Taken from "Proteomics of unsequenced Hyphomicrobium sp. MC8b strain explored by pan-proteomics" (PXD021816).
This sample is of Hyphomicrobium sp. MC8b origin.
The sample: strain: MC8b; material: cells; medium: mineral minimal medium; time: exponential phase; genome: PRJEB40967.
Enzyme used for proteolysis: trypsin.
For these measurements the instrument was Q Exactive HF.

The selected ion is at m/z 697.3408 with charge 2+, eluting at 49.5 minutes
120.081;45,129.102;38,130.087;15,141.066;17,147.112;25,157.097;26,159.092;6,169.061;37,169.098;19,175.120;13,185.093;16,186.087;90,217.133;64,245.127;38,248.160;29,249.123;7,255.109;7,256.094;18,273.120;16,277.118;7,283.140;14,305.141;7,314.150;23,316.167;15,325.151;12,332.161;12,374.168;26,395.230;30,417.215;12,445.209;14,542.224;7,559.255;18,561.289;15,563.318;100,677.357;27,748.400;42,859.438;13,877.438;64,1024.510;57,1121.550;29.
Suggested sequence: no reliable match
Precursor neutral mass: 1392.667 Da